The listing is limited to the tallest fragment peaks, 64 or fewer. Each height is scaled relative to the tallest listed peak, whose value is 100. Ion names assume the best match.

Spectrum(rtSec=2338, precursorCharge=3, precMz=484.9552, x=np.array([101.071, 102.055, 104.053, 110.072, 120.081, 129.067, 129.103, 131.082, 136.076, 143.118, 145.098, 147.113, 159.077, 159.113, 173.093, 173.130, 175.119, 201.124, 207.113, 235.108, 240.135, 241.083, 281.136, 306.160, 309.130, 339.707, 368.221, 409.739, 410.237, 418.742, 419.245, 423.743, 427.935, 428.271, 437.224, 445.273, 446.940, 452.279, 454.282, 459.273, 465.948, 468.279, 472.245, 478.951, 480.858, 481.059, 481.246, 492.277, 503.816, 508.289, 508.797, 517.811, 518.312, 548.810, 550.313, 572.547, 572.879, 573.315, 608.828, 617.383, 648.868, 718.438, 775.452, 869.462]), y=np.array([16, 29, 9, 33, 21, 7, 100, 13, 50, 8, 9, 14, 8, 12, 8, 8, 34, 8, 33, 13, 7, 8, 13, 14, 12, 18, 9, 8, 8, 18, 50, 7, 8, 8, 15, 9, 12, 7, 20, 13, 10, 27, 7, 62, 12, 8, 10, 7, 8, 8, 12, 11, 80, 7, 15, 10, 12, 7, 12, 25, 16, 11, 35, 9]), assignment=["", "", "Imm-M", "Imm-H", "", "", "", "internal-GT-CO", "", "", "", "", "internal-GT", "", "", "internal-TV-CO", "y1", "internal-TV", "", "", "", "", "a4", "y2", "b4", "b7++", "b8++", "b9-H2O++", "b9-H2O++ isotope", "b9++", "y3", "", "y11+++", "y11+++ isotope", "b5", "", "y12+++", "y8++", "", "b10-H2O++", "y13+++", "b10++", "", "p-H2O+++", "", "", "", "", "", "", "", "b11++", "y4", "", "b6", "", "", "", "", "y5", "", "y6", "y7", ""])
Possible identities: {"GGGHKIKGTVVLMR": "firm"}
Modified residues: none; Chemical formula: C63H113N21O16S; Calculated mass: 1451.8395 Da; Mass error: +2.9 ppm; Intensity explained: 54%; Cleavages seen: 13 of 13; Observed mass: 1451.844 Da; Stretches of unproven order: none

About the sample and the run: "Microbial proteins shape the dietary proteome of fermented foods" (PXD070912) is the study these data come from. The sample: material: tempeh; extract: SDS lysate, S-Trap tryptic peptides. Digest: trypsin. Precursors were fragmented using HCD; instrument: Orbitrap Exploris 480.